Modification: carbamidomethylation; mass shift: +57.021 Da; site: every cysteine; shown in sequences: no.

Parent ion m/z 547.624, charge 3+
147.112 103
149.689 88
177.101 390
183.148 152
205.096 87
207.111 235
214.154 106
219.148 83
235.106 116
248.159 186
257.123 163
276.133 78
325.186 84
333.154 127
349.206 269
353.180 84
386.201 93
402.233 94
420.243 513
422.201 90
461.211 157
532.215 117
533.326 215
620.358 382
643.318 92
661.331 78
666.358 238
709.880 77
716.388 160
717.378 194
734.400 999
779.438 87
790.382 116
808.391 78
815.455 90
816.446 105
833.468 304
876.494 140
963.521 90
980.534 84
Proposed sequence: GFQQISFVNSIATTK (high)
Molecular formula: C74H117N19O23
Bonds covered: 12 of 14
Protein: DNA topoisomerase 2-beta (Top2b, Q64511)
Position in protein: 316-330
Species: Mus musculus
Measured neutral mass: 1639.850 Da
Peak annotations:
147.112 103 y1
149.689 88 n/a
177.101 390 a2
183.148 152 n/a
205.096 87 b2
207.111 235 internal SF-CO
214.154 106 n/a
219.148 83 n/a
235.106 116 internal SF
248.159 186 y2
257.123 163 internal QQ
276.133 78 internal FQ
325.186 84 n/a
333.154 127 b3
349.206 269 y3
353.180 84 n/a
386.201 93 internal NSIA
402.233 94 y4-H2O
420.243 513 y4
422.201 90 n/a
461.211 157 b4
532.215 117 n/a
533.326 215 y5
620.358 382 y6
643.318 92 b6-H2O
661.331 78 b6
666.358 238 n/a
709.880 77 y13-H2O++
716.388 160 y7-H2O
717.378 194 y7-NH3
734.400 999 y7
779.438 87 n/a
790.382 116 b7-H2O
808.391 78 b7
815.455 90 y8-H2O
816.446 105 y8-NH3
833.468 304 y8
876.494 140 n/a
963.521 90 n/a
980.534 84 y9

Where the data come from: The sample was sourced from Mus musculus. The sample: material: neutrophils; treatment: fMLP; bait GST-Rac1-G15A; extract: GST-Rac1-G15A pull-down, high-pH reversed-phase fractions. Proteolysis was carried out with trypsin. Measured on Orbitrap Fusion Lumos (HCD).